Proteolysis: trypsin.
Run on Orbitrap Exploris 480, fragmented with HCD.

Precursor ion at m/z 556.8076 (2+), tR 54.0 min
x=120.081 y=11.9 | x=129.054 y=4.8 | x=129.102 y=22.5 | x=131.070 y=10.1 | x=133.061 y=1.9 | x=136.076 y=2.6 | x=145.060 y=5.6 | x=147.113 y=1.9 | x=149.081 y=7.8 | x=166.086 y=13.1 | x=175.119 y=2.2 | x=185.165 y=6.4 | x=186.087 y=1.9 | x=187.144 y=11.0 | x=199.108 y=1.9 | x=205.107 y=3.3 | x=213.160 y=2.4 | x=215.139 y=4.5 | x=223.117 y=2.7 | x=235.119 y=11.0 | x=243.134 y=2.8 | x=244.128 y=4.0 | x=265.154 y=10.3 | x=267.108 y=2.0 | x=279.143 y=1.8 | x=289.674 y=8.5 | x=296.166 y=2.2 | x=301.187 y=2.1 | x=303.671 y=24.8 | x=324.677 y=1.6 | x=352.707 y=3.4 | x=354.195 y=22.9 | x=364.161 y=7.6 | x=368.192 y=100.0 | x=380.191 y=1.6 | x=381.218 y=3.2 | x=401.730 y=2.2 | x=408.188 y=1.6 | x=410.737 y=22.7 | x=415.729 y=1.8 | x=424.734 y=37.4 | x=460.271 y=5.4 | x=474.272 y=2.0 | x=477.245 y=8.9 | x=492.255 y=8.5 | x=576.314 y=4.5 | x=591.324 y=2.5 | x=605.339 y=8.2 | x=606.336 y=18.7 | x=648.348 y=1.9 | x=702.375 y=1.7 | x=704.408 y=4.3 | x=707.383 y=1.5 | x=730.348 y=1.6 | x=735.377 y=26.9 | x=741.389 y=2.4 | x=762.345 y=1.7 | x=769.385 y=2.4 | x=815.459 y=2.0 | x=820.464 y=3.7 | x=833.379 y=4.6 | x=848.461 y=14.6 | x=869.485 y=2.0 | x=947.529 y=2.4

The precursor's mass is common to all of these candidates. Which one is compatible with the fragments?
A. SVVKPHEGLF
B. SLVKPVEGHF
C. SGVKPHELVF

Answer: C (SGVKPHELVF). Matching b and y ions: 3 for A, 3 for B and 14 for C.

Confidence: confident
Ion assignments: immonium F = 120.08, b2 = 145.06, y1 = 166.09, internal LV-CO = 185.17, internal LV = 213.16, internal EL-CO = 215.14, internal PH = 235.12, internal EL = 243.13, b3 = 244.13, y2 = 265.15, internal HE = 267.11, b6²⁺ = 303.67, internal PHE = 364.16, b7²⁺ = 368.19, internal HEL = 380.19, b8-H2O²⁺ = 415.73, b8²⁺ = 424.73, b9²⁺ = 474.27, internal PHEL = 477.25, internal KPHE = 492.26, internal PHELV = 576.31, b6 = 606.34, a7 = 707.38, b7 = 735.38, y6 = 741.39, a8 = 820.46, b8 = 848.46, y7 = 869.49, b9 = 947.53